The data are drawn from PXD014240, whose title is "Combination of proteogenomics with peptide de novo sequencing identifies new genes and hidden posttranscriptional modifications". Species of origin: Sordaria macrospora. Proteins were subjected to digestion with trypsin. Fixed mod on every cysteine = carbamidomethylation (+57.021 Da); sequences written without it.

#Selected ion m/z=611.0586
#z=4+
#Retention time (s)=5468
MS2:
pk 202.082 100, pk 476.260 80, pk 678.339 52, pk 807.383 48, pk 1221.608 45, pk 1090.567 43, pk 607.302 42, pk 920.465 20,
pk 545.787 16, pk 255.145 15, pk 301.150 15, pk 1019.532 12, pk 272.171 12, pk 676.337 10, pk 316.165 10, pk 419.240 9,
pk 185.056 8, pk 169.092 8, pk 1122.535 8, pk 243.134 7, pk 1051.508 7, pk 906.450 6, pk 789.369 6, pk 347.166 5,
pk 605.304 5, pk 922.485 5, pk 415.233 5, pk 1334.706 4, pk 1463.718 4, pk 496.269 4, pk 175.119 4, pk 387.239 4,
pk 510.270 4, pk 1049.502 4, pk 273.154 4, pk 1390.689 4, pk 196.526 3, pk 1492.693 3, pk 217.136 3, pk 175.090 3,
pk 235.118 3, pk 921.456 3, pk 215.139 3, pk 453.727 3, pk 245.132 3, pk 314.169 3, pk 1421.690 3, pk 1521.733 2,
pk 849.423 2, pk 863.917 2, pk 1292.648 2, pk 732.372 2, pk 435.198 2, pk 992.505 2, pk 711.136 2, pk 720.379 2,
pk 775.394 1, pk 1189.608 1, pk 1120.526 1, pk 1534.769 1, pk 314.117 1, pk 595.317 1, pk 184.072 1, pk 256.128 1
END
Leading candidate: SNVPAFVPHAEGLAMLEAMGFPR (firm, 99%)
Precursor error: +0.9 ppm; Matched intensity: 69%; Bonds covered: 15 of 22; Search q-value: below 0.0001; Residues whose order the peaks leave open: S1-N2, P4-V7, P8-A10, G12-L13
Assigned peaks: 175.12 y1; 184.07 b2-H2O; 185.06 b2-NH3; 202.08 b2; 215.14 int LE-CO; 217.14 int ML-CO; 235.12 int PH; 243.13 int LE; 245.13 int ML; 255.15 y2-NH3; 272.17 y2; 273.15 a3; 301.15 b3; 314.17 int LEA; 316.17 int PAF; 415.23 int VPAF; 419.24 y3; 435.20 int PHAE; 476.26 y4; 605.30 int PHAEGL; 607.30 y5; 678.34 y6; 789.37 y7-H2O; 807.38 y7; 863.92 y16 2+; 920.47 y8; 1051.51 y9; 1122.54 y10; 1292.65 y12; 1421.69 y13